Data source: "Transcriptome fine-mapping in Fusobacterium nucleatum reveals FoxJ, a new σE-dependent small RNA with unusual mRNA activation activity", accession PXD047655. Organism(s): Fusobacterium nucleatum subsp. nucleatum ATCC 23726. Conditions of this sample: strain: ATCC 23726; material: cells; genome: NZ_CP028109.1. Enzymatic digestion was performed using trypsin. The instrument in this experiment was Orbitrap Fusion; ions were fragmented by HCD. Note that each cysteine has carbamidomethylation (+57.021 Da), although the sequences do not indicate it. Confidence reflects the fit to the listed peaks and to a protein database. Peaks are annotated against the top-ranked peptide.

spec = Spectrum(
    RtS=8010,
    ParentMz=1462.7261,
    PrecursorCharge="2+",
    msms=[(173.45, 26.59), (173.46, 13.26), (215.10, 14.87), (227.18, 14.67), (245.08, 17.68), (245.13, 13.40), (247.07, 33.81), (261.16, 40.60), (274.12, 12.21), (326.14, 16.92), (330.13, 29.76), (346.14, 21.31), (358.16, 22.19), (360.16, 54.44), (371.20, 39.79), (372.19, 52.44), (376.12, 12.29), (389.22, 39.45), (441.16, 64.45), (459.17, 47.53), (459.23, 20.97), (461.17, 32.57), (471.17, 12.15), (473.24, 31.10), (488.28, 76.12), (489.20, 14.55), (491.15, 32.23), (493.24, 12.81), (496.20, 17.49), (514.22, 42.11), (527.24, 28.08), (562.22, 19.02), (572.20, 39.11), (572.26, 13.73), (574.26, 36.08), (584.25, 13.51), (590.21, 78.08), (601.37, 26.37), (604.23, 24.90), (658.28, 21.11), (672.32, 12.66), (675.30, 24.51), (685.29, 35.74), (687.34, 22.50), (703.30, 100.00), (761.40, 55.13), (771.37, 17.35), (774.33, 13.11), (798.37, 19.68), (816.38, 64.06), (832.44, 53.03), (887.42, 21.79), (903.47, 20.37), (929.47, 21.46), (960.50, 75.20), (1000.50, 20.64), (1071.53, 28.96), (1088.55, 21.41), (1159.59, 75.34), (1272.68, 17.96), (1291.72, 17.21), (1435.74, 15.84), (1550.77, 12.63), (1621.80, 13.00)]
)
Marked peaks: 261.16 (y2 +NK) | 389.22 (y3 +Q) | 488.28 (y4 +V) | 601.37 (y5 +I) | 761.40 (y6 +C) | 832.44 (y7 +A) | 903.47 (y8 +A) | 960.50 (y9 +G) | 1088.55 (y10 +Q) | 1159.59 (y11 +A) | 1272.68 (y12 +I) | 1435.74 (y13 +Y) | 1550.77 (y14 +D) | 1621.80 (y15 +A) | 245.08 (b2 +ED) | 459.17 (b4 +VD) | 590.21 (b5 +M) | 703.30 (b6 +I) | 816.38 (b7 +I) | 929.47 (b8 +L) | 1000.50 (b9 +A) | 371.20 (y3-H2O) | 372.19 (y3-NH3) | 1071.53 (y10-NH3) | 326.14 (b3-H2O) | 441.16 (b4-H2O) | 572.20 (b5-H2O) | 685.29 (b6-H2O) | 798.37 (b7-H2O) | 562.22 (a5) | 675.30 (a6) | 215.10 (internal DV) | 227.18 (internal II) | 245.13 (internal MI) | 247.07 (internal DM) | 274.12 (internal CI) | 330.13 (internal DVD) | 346.14 (internal VDM) | 360.16 (internal DMI) | 459.23 (internal VDMI) | 461.17 (internal DVDM) | 473.24 (internal DMII)
Interpretation: EDVDMIILATTTADYIAQGAACIVQNK (0.99)
PTMs: only the fixed ones; Calculated monoisotopic mass: 2923.4307 Da; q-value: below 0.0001; Protein match: Beta-ketoacyl-[acyl-carrier-protein] synthase III (fabH, Q8RGX7); Organism: Fusobacterium nucleatum; Neutral mass: 2923.438 Da; Order not shown by the fragments: E1-D2, V3-D4, N26-K27